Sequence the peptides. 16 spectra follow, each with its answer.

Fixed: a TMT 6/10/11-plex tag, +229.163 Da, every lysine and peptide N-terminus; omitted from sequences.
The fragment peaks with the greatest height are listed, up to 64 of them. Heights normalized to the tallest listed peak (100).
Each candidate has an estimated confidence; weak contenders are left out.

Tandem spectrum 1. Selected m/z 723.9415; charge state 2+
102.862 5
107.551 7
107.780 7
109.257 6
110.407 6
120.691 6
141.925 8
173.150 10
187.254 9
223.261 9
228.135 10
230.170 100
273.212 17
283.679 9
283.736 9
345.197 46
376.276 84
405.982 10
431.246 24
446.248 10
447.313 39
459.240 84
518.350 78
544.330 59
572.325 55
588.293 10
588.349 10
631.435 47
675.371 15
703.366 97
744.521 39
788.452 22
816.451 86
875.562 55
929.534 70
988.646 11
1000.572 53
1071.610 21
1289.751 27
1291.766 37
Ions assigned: 376.276 -> y1 | 447.313 -> y2 | 518.350 -> y3 | 631.435 -> y4 | 744.521 -> y5 | 875.562 -> y6 | 988.646 -> y7 | 345.197 -> b1 | 459.240 -> b2 | 572.325 -> b3 | 703.366 -> b4 | 816.451 -> b5 | 929.534 -> b6 | 1000.572 -> b7 | 1071.610 -> b8 | 431.246 -> a2 | 544.330 -> a3 | 675.371 -> a4 | 788.452 -> a5 | 228.135 -> int(NI) | 230.170 -> tag ion
Candidate: DNIMLLAAK (very high)

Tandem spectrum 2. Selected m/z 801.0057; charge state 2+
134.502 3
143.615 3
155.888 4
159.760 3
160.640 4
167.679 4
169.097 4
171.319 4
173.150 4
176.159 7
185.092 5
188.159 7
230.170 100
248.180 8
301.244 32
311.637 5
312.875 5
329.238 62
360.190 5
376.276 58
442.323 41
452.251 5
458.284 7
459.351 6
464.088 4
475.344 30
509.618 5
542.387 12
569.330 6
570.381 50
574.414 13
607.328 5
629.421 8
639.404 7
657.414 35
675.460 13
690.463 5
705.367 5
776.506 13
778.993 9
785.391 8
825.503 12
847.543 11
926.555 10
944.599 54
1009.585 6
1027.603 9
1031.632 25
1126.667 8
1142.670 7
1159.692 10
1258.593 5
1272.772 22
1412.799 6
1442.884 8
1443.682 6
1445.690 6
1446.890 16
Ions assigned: 376.276 -> y1 | 475.344 -> y2 | 574.414 -> y3 | 675.460 -> y4 | 776.506 -> y5 | 847.543 -> y6 | 944.599 -> y7 | 1031.632 -> y8 | 1159.692 -> y9 | 1272.772 -> y10 | 329.238 -> b1 | 442.323 -> b2 | 570.381 -> b3 | 657.414 -> b4 | 825.503 -> b6 | 926.555 -> b7 | 1027.603 -> b8 | 1126.667 -> b9 | 1142.670 -> y9-NH3 | 639.404 -> b4-H2O | 1009.585 -> b8-H2O | 301.244 -> a1 | 542.387 -> a3 | 629.421 -> a4 | 169.097 -> int(PA) | 185.092 -> int(SP) | 569.330 -> int(PATTVV) | 230.170 -> tag ion
Candidate: VLQSPATTVVK (very high)

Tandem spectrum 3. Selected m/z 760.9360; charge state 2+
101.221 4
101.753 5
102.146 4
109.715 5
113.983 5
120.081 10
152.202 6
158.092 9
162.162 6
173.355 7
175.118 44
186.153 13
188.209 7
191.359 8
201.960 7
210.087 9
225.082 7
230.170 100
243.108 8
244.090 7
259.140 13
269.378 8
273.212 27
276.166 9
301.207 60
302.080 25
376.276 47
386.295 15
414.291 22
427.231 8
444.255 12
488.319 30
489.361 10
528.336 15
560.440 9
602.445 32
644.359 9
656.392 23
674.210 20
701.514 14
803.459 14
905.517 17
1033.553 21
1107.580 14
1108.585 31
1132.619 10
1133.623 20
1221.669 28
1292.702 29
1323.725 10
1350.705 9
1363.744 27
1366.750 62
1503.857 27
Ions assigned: 175.118 -> y1 | 276.166 -> y2 | 488.319 -> y4 | 1107.580 -> y9 | 301.207 -> b1 | 414.291 -> b2 | 528.336 -> b3 | 656.392 -> b4 | 803.459 -> b5 | 1033.553 -> b7 | 1132.619 -> b8 | 158.092 -> y1-NH3 | 259.140 -> y2-NH3 | 273.212 -> a1 | 386.295 -> a2 | 120.081 -> Imm-F | 230.170 -> tag ion
Candidate: AINQFTEVLTR (very high)

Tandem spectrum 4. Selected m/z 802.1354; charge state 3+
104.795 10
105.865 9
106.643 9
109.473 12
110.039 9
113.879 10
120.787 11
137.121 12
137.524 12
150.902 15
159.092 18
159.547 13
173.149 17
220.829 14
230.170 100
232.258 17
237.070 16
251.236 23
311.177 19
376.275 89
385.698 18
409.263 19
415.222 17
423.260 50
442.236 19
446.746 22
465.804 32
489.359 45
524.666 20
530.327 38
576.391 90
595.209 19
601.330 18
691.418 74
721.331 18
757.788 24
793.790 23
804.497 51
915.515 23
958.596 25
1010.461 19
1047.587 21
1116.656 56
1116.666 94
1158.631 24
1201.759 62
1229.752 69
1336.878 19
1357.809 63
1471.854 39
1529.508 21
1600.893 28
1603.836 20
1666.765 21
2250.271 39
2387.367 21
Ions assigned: 376.275 -> y1 | 489.359 -> y2 | 576.391 -> y3 | 691.418 -> y4 | 804.497 -> y5 | 1047.587 -> y7 | 423.260 -> b3++ | 958.596 -> b4 | 530.327 -> b5++ | 1116.666 -> b6 | 1229.752 -> b7 | 1357.809 -> b8 | 1471.854 -> b9 | 1600.893 -> b10 | 1201.759 -> a7 | 230.170 -> tag ion
Candidate: EKEITGLQNELDSLK (very high)

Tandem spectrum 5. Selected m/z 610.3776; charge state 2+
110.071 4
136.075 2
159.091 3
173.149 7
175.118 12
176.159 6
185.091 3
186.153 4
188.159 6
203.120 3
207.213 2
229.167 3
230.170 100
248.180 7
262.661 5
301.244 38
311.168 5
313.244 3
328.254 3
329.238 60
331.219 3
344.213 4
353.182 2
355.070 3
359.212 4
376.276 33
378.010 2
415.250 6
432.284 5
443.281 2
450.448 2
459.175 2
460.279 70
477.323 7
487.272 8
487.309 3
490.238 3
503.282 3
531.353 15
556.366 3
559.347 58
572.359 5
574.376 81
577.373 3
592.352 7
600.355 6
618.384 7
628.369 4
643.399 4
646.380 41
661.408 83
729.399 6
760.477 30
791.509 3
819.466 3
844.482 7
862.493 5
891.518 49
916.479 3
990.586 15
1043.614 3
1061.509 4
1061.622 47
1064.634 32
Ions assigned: 376.276 -> y1 | 477.323 -> y2 | 574.376 -> y3 | 661.408 -> y4 | 760.477 -> y5 | 891.518 -> y6 | 329.238 -> b1 | 460.279 -> b2 | 559.347 -> b3 | 646.380 -> b4 | 844.482 -> b6 | 556.366 -> y3-H2O | 643.399 -> y4-H2O | 628.369 -> b4-H2O | 301.244 -> a1 | 432.284 -> a2 | 531.353 -> a3 | 618.384 -> a4 | 185.091 -> int(SP) | 230.170 -> tag ion
Candidate: VMVSPTK (very high)

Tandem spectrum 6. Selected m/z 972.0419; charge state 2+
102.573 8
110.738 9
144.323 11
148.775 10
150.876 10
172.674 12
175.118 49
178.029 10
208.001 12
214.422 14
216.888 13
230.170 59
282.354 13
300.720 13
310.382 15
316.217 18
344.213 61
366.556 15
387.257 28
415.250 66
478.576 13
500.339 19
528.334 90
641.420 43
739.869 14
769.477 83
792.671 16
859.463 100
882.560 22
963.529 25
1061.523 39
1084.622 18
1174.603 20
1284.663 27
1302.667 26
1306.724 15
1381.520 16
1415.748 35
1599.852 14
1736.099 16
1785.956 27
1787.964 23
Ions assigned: 175.118 -> y1 | 859.463 -> y8 | 1061.523 -> y10 | 1174.603 -> y11 | 1302.667 -> y12 | 1415.748 -> y13 | 344.213 -> b1 | 415.250 -> b2 | 528.334 -> b3 | 641.420 -> b4 | 769.477 -> b5 | 882.560 -> b6 | 1084.622 -> b8 | 1284.663 -> y12-H2O | 316.217 -> a1 | 387.257 -> a2 | 500.339 -> a3 | 963.529 -> parent-NH3++ | 230.170 -> tag ion
Candidate: NALLQLSDSQIADVAR (very high)

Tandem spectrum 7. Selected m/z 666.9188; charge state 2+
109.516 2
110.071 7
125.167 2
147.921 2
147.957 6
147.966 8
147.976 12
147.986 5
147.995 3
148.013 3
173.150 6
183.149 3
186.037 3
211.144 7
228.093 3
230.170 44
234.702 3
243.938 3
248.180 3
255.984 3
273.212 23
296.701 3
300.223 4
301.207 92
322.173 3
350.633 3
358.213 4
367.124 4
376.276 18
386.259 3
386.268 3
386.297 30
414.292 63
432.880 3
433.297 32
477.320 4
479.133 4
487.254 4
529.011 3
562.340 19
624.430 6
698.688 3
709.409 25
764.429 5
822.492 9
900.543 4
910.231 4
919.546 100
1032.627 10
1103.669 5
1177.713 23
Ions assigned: 376.276 -> y1 | 433.297 -> y2 | 562.340 -> y3 | 709.409 -> y4 | 822.492 -> y5 | 919.546 -> y6 | 1032.627 -> y7 | 301.207 -> b1 | 414.292 -> b2 | 624.430 -> b4 | 900.543 -> b6 | 273.212 -> a1 | 386.297 -> a2 | 183.149 -> int(IP-CO) | 211.144 -> int(IP) | 358.213 -> int(PLF) | 487.254 -> int(PLFE) | 230.170 -> tag ion
Candidate: AIPLFEGK (very high)

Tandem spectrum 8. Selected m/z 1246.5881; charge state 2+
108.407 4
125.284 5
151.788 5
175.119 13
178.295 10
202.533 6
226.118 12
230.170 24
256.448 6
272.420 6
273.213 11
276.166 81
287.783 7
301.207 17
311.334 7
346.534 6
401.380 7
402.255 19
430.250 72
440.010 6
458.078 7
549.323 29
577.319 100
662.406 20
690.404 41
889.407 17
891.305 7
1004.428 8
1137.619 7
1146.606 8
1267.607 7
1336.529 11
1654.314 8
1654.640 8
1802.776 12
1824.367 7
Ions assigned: 175.119 -> y1 | 276.166 -> y2 | 889.407 -> y7 | 1004.428 -> y8 | 1802.776 -> y15 | 301.207 -> b1 | 430.250 -> b2 | 577.319 -> b3 | 690.404 -> b4 | 273.213 -> a1 | 402.255 -> a2 | 549.323 -> a3 | 662.406 -> a4 | 226.118 -> int(PQ) | 230.170 -> tag ion
Candidate: AEFIPQLESEDDTSYFDTR (high)

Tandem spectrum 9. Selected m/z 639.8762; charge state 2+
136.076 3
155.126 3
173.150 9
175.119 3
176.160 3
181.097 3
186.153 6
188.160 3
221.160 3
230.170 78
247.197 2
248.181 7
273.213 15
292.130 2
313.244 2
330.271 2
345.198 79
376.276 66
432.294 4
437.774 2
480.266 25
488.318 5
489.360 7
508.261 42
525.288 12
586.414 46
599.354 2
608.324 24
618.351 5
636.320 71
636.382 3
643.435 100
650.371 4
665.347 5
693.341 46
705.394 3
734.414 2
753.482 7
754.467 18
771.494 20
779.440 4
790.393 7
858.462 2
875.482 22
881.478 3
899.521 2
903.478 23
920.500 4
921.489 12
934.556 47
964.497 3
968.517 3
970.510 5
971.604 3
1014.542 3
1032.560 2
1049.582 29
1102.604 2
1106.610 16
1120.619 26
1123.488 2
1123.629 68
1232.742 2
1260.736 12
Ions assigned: 376.276 -> y1 | 489.360 -> y2 | 586.414 -> y3 | 643.435 -> y4 | 771.494 -> y5 | 934.556 -> y6 | 345.198 -> b1 | 508.261 -> b2 | 636.320 -> b3 | 693.341 -> b4 | 790.393 -> b5 | 903.478 -> b6 | 754.467 -> y5-NH3 | 480.266 -> a2 | 608.324 -> a3 | 665.347 -> a4 | 875.482 -> a6 | 292.130 -> int(YQ) | 136.076 -> Imm-Y | 230.170 -> tag ion
Candidate: DYQGPLK (very high)

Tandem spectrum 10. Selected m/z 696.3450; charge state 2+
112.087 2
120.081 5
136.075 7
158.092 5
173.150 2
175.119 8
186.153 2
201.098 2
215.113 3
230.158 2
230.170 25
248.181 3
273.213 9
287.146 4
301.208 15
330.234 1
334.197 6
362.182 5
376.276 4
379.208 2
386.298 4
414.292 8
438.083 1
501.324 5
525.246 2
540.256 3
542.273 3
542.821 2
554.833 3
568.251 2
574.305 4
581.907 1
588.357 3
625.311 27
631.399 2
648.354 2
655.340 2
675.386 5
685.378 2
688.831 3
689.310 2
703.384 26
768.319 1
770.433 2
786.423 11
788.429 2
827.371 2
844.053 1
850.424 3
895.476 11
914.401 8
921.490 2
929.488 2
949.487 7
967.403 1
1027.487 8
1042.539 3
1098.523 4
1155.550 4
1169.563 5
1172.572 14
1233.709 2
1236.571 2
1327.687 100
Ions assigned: 175.119 -> y1 | 379.208 -> y3 | 542.273 -> y4 | 689.310 -> y5 | 301.208 -> b1 | 414.292 -> b2 | 501.324 -> b3 | 588.357 -> b4 | 703.384 -> b5 | 850.424 -> b6 | 158.092 -> y1-NH3 | 215.113 -> y2-NH3 | 362.182 -> y3-NH3 | 525.246 -> y4-NH3 | 625.311 -> y5-CH4SO | 827.371 -> y7-CH4SO | 914.401 -> y8-CH4SO | 1027.487 -> y9-CH4SO | 685.378 -> b5-H2O | 786.423 -> b6-CH4SO | 949.487 -> b7-CH4SO | 273.213 -> a1 | 386.298 -> a2 | 675.386 -> a5 | 112.087 -> Imm-R-NH3 | 120.081 -> Imm-F | 136.075 -> Imm-Y | 230.170 -> tag ion
Candidate: AISSDM(+15.99)YFGR (very high)

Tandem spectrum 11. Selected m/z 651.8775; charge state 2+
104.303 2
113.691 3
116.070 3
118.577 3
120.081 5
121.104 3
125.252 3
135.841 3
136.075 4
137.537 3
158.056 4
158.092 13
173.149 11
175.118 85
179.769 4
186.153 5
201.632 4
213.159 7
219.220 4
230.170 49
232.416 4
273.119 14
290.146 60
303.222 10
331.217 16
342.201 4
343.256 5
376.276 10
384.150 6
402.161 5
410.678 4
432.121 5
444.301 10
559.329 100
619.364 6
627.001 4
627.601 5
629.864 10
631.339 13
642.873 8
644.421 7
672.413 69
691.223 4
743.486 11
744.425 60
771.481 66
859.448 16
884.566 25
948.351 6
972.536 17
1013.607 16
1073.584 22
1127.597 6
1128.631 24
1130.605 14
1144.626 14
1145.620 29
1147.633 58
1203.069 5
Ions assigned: 175.118 -> y1 | 290.146 -> y2 | 631.339 -> y5 | 744.425 -> y6 | 859.448 -> y7 | 972.536 -> y8 | 331.217 -> b1 | 444.301 -> b2 | 559.329 -> b3 | 672.413 -> b4 | 771.481 -> b5 | 884.566 -> b6 | 1013.607 -> b7 | 1128.631 -> b8 | 158.092 -> y1-NH3 | 273.119 -> y2-NH3 | 402.161 -> y3-NH3 | 303.222 -> a1 | 644.421 -> a4 | 743.486 -> a5 | 642.873 -> parent-H2O++ | 213.159 -> int(IV) | 342.201 -> int(LDI) | 230.170 -> tag ion
Candidate: TLDIVLEDR (very high)

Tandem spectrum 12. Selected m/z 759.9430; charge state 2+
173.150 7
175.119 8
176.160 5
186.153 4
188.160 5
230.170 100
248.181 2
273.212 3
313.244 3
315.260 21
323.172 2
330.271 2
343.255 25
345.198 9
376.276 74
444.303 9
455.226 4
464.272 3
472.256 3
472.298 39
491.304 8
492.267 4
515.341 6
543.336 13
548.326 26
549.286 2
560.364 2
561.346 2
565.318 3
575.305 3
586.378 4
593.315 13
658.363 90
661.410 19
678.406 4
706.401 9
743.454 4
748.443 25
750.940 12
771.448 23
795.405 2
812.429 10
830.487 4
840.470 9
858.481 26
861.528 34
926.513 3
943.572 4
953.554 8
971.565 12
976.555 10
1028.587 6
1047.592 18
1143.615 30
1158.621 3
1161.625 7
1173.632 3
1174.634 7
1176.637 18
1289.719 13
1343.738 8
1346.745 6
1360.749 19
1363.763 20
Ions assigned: 376.276 -> y1 | 491.304 -> y2 | 548.326 -> y3 | 661.410 -> y4 | 748.443 -> y5 | 861.528 -> y6 | 976.555 -> y7 | 1047.592 -> y8 | 1176.637 -> y9 | 343.255 -> b1 | 472.298 -> b2 | 543.336 -> b3 | 658.363 -> b4 | 771.448 -> b5 | 858.481 -> b6 | 971.565 -> b7 | 1028.587 -> b8 | 1143.615 -> b9 | 1158.621 -> y9-H2O | 840.470 -> b6-H2O | 953.554 -> b7-H2O | 315.260 -> a1 | 444.303 -> a2 | 515.341 -> a3 | 743.454 -> a5 | 830.487 -> a6 | 943.572 -> a7 | 750.940 -> parent-H2O++ | 230.170 -> tag ion
Candidate: LEADLSLGDK (very high)

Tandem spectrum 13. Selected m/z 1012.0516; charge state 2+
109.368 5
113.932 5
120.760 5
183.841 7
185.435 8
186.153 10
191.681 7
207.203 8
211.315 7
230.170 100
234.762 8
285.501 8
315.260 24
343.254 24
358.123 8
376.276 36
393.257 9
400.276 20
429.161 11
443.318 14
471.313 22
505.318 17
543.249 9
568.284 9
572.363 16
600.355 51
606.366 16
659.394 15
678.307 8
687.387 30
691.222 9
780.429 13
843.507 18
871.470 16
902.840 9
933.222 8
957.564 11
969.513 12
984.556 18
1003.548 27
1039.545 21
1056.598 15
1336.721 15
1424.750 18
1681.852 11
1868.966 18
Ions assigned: 376.276 -> y1 | 505.318 -> y2 | 606.366 -> y3 | 780.429 -> y5 | 1039.545 -> y8 | 1336.721 -> y11 | 343.254 -> b1 | 400.276 -> b2 | 471.313 -> b3 | 600.355 -> b4 | 687.387 -> b5 | 871.470 -> b7 | 984.556 -> b8 | 315.260 -> a1 | 443.318 -> a3 | 572.363 -> a4 | 659.394 -> a5 | 230.170 -> tag ion
Candidate: LGAESPSIASTSSTEK (very high)

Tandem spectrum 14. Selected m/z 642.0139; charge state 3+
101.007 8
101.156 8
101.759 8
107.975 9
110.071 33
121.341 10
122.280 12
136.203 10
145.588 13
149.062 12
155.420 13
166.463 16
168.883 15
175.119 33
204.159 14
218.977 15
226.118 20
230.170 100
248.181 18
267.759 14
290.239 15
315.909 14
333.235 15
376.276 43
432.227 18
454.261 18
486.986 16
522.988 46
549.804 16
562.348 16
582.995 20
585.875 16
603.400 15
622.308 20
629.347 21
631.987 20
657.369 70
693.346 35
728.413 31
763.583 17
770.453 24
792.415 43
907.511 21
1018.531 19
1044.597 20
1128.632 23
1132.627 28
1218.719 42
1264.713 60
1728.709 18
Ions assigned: 175.119 -> y1 | 657.369 -> y6 | 770.453 -> y7 | 907.511 -> y8 | 454.261 -> y8++ | 1132.627 -> y10 | 622.308 -> b4 | 693.346 -> b5 | 792.415 -> b6 | 629.347 -> b5-CH4SO | 728.413 -> b6-CH4SO | 110.071 -> Imm-H | 230.170 -> tag ion
Candidate: SGM(+15.99)TAVPQHLGPSLQR (high)

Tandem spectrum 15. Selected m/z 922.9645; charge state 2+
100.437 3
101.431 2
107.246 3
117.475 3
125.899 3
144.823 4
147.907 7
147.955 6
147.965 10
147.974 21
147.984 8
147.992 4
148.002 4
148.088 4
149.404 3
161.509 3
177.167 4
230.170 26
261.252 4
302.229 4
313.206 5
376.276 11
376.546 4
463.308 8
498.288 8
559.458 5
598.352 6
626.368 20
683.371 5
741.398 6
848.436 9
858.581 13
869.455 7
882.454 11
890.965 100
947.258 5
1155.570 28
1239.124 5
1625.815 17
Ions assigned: 376.276 -> y1 | 463.308 -> y2 | 626.368 -> y3 | 741.398 -> y4 | 869.455 -> y5 | 498.288 -> b3-CH4SO | 683.371 -> b5-CH4SO | 890.965 -> parent-CH4SO++ | 230.170 -> tag ion
Candidate: M(+15.99)GQQGQTQDYSK (very high)

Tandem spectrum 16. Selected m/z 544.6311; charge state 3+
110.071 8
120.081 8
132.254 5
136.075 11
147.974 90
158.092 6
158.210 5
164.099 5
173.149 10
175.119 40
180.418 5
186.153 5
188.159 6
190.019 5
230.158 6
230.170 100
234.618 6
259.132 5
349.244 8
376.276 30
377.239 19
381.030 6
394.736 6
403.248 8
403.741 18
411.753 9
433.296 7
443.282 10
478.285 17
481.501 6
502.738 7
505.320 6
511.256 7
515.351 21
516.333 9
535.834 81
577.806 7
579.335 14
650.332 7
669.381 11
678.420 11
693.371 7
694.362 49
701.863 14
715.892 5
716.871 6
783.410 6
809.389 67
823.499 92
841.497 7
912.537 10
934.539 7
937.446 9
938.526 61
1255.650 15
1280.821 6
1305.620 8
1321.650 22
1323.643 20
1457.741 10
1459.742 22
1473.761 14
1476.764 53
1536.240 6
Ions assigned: 175.119 -> y1 | 823.499 -> y4 | 938.526 -> y5 | 577.806 -> y7++ | 1255.650 -> y8 | 377.239 -> b1 | 478.285 -> b2 | 579.335 -> b3 | 694.362 -> b4 | 809.389 -> b5 | 937.446 -> b6 | 158.092 -> y1-NH3 | 515.351 -> y2-NH3 | 678.420 -> y3-NH3 | 403.741 -> y4-NH3++ | 349.244 -> a1 | 120.081 -> Imm-F | 136.075 -> Imm-Y | 230.170 -> tag ion
Candidate: FTTDDQYKR (very high)

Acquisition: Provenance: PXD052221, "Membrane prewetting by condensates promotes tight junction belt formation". Species of origin: Canis lupus familiaris. Enzyme: trypsin. Note that the instrument was Orbitrap Fusion Lumos.